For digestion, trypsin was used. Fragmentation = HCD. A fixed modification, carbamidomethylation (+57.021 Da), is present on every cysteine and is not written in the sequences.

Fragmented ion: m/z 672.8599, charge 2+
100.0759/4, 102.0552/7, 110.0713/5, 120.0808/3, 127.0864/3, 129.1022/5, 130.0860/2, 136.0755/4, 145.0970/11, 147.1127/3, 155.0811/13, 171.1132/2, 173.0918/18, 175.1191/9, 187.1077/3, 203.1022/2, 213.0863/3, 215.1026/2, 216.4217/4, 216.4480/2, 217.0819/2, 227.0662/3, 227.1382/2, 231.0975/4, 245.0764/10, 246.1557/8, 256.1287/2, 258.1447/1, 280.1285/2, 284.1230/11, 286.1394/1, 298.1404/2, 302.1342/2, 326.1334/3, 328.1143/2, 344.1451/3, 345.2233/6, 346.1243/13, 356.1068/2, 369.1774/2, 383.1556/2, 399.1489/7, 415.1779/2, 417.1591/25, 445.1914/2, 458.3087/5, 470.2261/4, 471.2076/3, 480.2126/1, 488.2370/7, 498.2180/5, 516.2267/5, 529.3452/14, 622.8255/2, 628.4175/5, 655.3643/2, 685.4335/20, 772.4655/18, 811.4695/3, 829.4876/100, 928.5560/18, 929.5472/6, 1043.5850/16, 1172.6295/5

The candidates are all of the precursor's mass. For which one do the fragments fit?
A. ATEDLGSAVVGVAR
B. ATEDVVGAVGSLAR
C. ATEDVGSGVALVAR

C; ATEDVGSGVALVAR. The b and y ions that match come to 9 for A, 10 for B and 16 for C.

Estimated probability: 0.99
Identified fragments:
  102.0552 imm(E)
  145.0970 a2
  155.0811 b2-18
  171.1132 int(VA)
  173.0918 b2
  175.1191 y1
  187.1077 int(DV-28)
  203.1022 int(TE-28)
  213.0863 int(TE-18)
  215.1026 int(DV)
  217.0819 int(ED-28)
  227.0662 int(ED-18)
  231.0975 int(TE)
  245.0764 int(ED)
  246.1557 y2
  284.1230 b3-18
  302.1342 b3
  326.1334 int(EDV-18)
  328.1143 int(TED-18)
  344.1451 int(EDV)
  345.2233 y3
  346.1243 int(TED)
  399.1489 b4-18
  417.1591 b4
  445.1914 int(TEDV)
  458.3087 y4
  488.2370 a5
  498.2180 b5-18
  516.2267 b5
  529.3452 y5
  628.4175 y6
  685.4335 y7
  772.4655 y8
  811.4695 y9-18
  829.4876 y9
  928.5560 y10
  1043.5850 y11
  1172.6295 y12